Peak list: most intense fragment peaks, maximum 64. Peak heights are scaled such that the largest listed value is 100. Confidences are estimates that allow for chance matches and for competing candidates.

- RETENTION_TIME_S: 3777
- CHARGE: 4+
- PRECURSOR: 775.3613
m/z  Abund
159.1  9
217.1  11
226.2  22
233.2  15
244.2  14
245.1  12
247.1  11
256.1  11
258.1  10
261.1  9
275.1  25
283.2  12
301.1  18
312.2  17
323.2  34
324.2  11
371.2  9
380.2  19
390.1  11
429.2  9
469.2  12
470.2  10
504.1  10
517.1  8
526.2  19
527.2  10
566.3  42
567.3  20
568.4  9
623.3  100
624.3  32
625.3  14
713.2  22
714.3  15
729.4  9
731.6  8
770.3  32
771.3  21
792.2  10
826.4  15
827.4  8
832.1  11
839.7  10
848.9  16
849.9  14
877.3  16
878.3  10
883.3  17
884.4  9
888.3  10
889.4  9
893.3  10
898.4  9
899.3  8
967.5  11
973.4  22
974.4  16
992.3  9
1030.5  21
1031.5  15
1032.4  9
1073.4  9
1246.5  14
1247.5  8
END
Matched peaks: y2 (244.2), b2 (275.1), y5^2 (312.2), y3 (429.2), b5 (504.1), y4 (526.2), y5 (623.3), y5+i (624.3), y6 (770.3), b7 (792.2), b15-H2O^2 (839.7), b15^2 (848.9), y7 (883.3), y7+i (884.4), b16^2 (898.4), y8 (1030.5), y8+i (1031.5)
Putative peptide: NC[Carbamidomethyl]GGDC[Carbamidomethyl]KPC[Carbamidomethyl]IC[Carbamidomethyl]TGSEVSSVFIFPPK[Carbamidomethyl]PK, 0.45 or NC[Carbamidomethyl]GGDC[Carbamidomethyl]KPC[Carbamidomethyl]IC[Carbamidomethyl]TGSE[Carbamidomethyl]VSSVFIFPPKPK, 0.15 or NC[Carbamidomethyl]GGDC[Carbamidomethyl]KPC[Carbamidomethyl]IC[Carbamidomethyl]TGSEVSSVFIFPPKPK[Carbamidomethyl], 0.05
The site of the modification is ambiguous.
Neutral mass: 3097.416 Da

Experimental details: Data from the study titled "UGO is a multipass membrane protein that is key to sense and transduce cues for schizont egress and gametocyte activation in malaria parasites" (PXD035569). Source species: Plasmodium berghei ANKA. Co-immunoprecipitation from purified gametocytes, on-bead trypsin digestion; nanoLC (Easy nLC1200) ESI-MS/MS on Orbitrap Fusion Lumos, data-dependent acquisition, MS1 at 120000 resolution, 3 s cycle. Recorded for this sample: strain: ANKA; material: purified gametocytes; extract: co-immunoprecipitation, on-bead trypsin digest. Protein digestion was performed with trypsin. Spectrometer: Orbitrap Fusion Lumos. Fragments were measured at unit resolution, so match them within 0.5 m/z.